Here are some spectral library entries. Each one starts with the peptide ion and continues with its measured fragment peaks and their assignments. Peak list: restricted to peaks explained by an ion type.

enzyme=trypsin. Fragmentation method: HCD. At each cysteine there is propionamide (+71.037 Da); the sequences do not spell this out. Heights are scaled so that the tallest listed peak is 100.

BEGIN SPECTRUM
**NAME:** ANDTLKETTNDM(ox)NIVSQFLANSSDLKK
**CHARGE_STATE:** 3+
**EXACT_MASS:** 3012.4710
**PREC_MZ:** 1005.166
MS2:
[216.097,11] internal TN
[262.086,6] internal M(ox)N
[275.207,12] y2
[301.113,8] b3
[363.164,9] internal SQF
[377.112,11] internal NDM(ox)
[384.150,10] b4-18
[388.289,14] y3
[402.161,16] b4
[490.196,6] internal DM(ox)NI
[497.234,11] b5-18
[498.226,6] b5-17
[515.248,15] b5
[590.350,10] y5
[602.274,7] b11^2
[643.332,8] b6
[677.383,17] y6
[732.817,14] b13^2
[772.383,17] b7
[789.353,17] b14^2
[791.424,35] y7
[832.450,6] y15^2
[862.463,52] y8
[873.433,16] b8
[974.476,8] b9
[975.545,48] y9
[1088.515,13] b10
[1105.574,6] y10-17
[1122.615,52] y10
[1203.555,16] b11
[1233.640,9] y11-17
[1250.656,21] y11
[1320.673,10] y12-17
[1337.704,100] y12
[1350.572,10] b12
[1419.745,6] y13-17
[1436.772,79] y13
[1464.610,14] b13
[1549.828,8] y14
[1577.708,11] b14
[1676.766,7] b15
END SPECTRUM
Certainty: confident

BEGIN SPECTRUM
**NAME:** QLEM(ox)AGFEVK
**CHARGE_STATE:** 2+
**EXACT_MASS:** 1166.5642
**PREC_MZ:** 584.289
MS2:
[84.045,33] immonium E-18
[84.081,38] immonium K-17
[86.097,100] immonium L/I
[101.071,12] a1
[102.055,38] immonium E
[120.081,26] immonium F
[129.066,8] internal AG
[129.102,61] y1-18
[130.086,37] y1-17
[147.113,67] y1
[214.155,45] a2
[224.139,15] b2-18
[225.123,18] b2-17
[242.150,12] b2
[243.134,11] internal LE
[246.181,59] y2
[259.074,19] internal EM(ox)-18
[277.085,17] internal EM(ox)
[354.164,23] b3-17
[357.216,12] y3-18
[501.201,17] b4-17
[575.284,20] precursor-18^2
[579.313,38] y5
[650.350,43] y6
[733.385,17] y7-64
[775.341,8] b7-18
[797.382,16] y7
[862.434,19] y8-64
[904.390,22] b8-18
[926.426,17] y8
END SPECTRUM
Certainty: confident

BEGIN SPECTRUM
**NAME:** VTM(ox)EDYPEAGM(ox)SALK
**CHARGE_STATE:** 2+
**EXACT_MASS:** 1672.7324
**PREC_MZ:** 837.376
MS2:
[129.102,23] y1-18
[130.086,11] y1-17
[136.076,10] immonium Y
[147.113,15] y1
[173.129,6] a2
[201.122,6] b2
[330.148,8] b3-18
[348.158,5] b3
[378.132,8] internal TM(ox)E
[392.112,23] internal M(ox)ED
[418.265,6] y4
[477.204,5] b4
[493.159,15] internal TM(ox)ED
[574.221,8] b5-18
[592.225,14] b5
[622.322,11] y6
[693.359,13] y7
[822.397,7] y8
[855.456,43] y9-64
[901.442,8] y9-18
[919.453,100] y9
[1018.515,7] y10-64
[1082.514,22] y10
[1133.547,9] y11-64
[1197.543,16] y11
[1262.582,5] y12-64
[1326.580,12] y12
END SPECTRUM
Certainty: confident

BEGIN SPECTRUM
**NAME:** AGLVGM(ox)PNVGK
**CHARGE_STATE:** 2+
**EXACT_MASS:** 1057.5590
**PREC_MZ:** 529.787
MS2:
[84.081,15] immonium K-17
[86.097,100] immonium L/I
[101.071,2] a2
[129.066,4] b2
[129.102,19] y1-18
[130.086,4] y1-17
[143.118,5] internal GL-28
[147.113,5] y1
[157.097,4] internal VG
[171.113,4] internal GL
[185.164,12] internal LV-28
[186.123,2] y2-18
[187.107,2] y2-17
[204.134,11] y2
[212.102,7] internal PN
[213.159,4] internal LV
[214.154,4] a3
[242.150,39] b3
[270.179,3] internal GLV
[303.203,4] y3
[304.131,2] internal VGM(ox)
[311.171,8] internal PNV
[313.224,7] a4
[341.219,3] b4
[368.191,2] internal PNVG
[417.245,2] y4
[497.269,4] y5-17
[514.297,35] y5
[597.333,2] y6-64
[654.355,16] y7-64
[661.329,4] y6
[718.352,32] y7
[817.424,11] y8
END SPECTRUM
Certainty: confident